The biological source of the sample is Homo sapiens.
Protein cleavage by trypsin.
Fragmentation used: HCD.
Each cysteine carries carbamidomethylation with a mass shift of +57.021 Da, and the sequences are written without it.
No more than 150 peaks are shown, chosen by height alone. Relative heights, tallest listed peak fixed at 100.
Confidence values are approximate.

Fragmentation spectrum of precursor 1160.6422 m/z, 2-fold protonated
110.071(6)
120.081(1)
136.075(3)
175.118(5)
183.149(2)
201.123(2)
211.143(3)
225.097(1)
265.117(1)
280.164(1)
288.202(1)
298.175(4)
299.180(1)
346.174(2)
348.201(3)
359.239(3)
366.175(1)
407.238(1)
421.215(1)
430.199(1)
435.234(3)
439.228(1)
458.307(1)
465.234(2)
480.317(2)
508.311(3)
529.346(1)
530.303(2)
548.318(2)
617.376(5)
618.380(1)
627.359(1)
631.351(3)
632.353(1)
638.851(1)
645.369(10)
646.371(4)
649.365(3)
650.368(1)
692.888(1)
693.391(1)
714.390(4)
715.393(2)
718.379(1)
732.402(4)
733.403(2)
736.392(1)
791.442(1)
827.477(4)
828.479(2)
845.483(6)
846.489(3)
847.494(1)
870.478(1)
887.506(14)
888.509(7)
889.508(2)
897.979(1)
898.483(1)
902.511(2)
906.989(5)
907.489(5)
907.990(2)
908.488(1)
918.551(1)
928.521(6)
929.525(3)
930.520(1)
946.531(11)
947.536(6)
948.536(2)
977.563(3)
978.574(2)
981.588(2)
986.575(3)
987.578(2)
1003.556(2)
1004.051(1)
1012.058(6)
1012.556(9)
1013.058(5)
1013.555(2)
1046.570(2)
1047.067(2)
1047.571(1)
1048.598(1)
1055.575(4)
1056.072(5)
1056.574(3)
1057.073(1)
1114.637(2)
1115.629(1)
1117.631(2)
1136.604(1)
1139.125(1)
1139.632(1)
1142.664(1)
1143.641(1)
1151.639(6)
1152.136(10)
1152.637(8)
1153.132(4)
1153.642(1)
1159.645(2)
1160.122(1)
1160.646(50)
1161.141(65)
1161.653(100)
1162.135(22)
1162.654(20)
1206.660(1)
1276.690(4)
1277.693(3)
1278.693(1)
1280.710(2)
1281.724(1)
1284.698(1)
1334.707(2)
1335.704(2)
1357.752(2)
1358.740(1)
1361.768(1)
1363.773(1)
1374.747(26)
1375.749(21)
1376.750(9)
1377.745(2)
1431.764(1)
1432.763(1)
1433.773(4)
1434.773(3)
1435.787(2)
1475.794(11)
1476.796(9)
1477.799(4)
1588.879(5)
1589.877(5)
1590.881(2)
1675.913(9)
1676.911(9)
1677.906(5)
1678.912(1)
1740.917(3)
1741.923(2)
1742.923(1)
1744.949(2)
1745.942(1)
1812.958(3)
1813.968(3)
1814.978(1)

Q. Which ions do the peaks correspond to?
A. 175.12 [y1 +R]; 288.20 [y2 +L]; 359.24 [y3 +A]; 458.31 [y4 +V]; 529.35 [y5 +A]; 887.51 [y8 +PFN]; 986.58 [y9 +V]; 1114.64 [y10 +Q]; 1374.75 [y12 +PY]; 1475.79 [y13 +T]; 1588.88 [y14 +L]; 1675.91 [y15 +S]; 1812.96 [y16 +H]; 906.99 [y16²⁺]; 1012.06 [y18²⁺ +PL]; 1055.58 [y19²⁺ +S]; 211.14 [b2 +PL]; 298.18 [b3 +S]; 508.31 [b5 +PL]; 645.37 [b6 +H]; 732.40 [b7 +S]; 845.48 [b8 +L]; 946.53 [b9 +T]; 1334.71 [b12 +PYQ]; 1433.77 [b13 +V]; 870.48 [y8-NH3]; 897.98 [y16-H2O²⁺]; 898.48 [y16-NH3²⁺]; 1046.57 [y19-H2O²⁺]; 280.16 [b3-H2O]; 627.36 [b6-H2O]; 714.39 [b7-H2O]; 827.48 [b8-H2O]; 928.52 [b9-H2O]; 183.15 [a2]; 480.32 [a5]; 617.38 [a6]; 1151.64 [parent-H2O²⁺]; 1152.14 [parent-NH3²⁺]; 1160.65 [parent²⁺]; 201.12 [LS internal]; 225.10 [HS internal]; 348.20 [PLH internal]; 435.23 [SPLH internal]; 439.23 [HSLT internal]; 548.32 [PLHSL internal]; 649.37 [PLHSLT internal]; 110.07 [Imm-H]; 120.08 [Imm-F]; 136.08 [Imm-Y]; 299.18 [b3 M+1]; 618.38 [a6 M+1]; 646.37 [b6 M+1]; 650.37 [PLHSLT internal M+1]; 715.39 [b7-H2O M+1]; 733.40 [b7 M+1]; 828.48 [b8-H2O M+1]; 846.49 [b8 M+1]; 847.49 [b8 M+2]; 888.51 [y8 M+1]; 889.51 [y8 M+2]; 907.49 [y16²⁺ M+1]; 907.99 [y16²⁺ M+2]; 908.49 [y16²⁺ M+3]; 929.53 [b9-H2O M+1]; 947.54 [b9 M+1]; 948.54 [b9 M+2]; 987.58 [y9 M+1]; 1012.56 [y18²⁺ M+1]; 1013.06 [y18²⁺ M+2]; 1013.56 [y18²⁺ M+3]; 1047.07 [y19-H2O²⁺ M+1]; 1047.57 [y19-H2O²⁺ M+2]; 1056.07 [y19²⁺ M+1]; 1056.57 [y19²⁺ M+2]; 1057.07 [y19²⁺ M+3]; 1152.64 [parent-NH3²⁺ M+1]; 1153.13 [parent-NH3²⁺ M+2]; 1153.64 [parent-NH3²⁺ M+3]; 1161.14 [parent²⁺ M+1]; 1161.65 [parent²⁺ M+2]; 1335.70 [b12 M+1]; 1375.75 [y12 M+1]; 1376.75 [y12 M+2]; 1377.75 [y12 M+3]; 1434.77 [b13 M+1]; 1435.79 [b13 M+2]; 1476.80 [y13 M+1]; 1477.80 [y13 M+2]; 1589.88 [y14 M+1]; 1590.88 [y14 M+2]; 1676.91 [y15 M+1]; 1677.91 [y15 M+2]; 1678.91 [y15 M+3]; 1813.97 [y16 M+1]; 1814.98 [y16 M+2]

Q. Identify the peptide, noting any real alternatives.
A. PLSPLHSLTPYQVPFNAVALR (confidence 0.99)

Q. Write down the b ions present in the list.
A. b2, b3, b5, b6, b7, b8, b9, b12 and b13.